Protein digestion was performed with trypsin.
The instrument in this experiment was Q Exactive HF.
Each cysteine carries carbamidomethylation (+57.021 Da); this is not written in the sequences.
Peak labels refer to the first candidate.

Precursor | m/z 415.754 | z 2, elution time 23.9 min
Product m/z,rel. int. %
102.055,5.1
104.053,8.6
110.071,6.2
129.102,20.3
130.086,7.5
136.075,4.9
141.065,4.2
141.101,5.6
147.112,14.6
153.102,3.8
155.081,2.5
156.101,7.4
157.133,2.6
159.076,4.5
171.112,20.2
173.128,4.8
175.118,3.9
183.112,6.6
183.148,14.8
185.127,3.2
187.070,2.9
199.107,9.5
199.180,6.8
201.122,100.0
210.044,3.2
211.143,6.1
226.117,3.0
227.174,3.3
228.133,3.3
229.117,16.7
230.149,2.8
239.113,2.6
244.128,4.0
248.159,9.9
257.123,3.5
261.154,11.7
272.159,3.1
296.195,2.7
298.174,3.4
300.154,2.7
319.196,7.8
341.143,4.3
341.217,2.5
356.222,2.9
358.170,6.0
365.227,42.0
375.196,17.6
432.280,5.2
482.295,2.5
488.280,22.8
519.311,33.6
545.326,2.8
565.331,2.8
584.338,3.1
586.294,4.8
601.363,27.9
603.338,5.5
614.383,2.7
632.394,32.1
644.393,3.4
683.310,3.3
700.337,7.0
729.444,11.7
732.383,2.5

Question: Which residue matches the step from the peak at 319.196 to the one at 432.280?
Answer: The separation is 113.084, consistent with leucine or isoleucine (L/I) at residue mass 113.084.

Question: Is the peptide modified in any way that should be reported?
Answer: No, there is none to report.

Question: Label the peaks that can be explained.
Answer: 147.112 [y(1) +K], 248.159 [y(2) +T], 319.196 [y(3) +A], 432.280 [y(4) +L], 519.311 [y(5) +S], 632.394 [y(6) +L], 729.444 [y(7) +P], 365.227 [y(7)^2], 199.107 [b(2) +TP], 129.102 [y(1)-18], 130.086 [y(1)-17], 230.149 [y(2)-18], 614.383 [y(6)-18], 356.222 [y(7)-18^2], 565.331 [b(6)-18], 171.112 [a(2)], 272.159 [internal SLA], 298.174 [internal PLS], 482.295 [internal PLSLA]

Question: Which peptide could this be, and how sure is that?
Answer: TPLSLATK
Posterior probability: 0.99

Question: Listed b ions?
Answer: b2.

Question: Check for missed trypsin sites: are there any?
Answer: None were missed.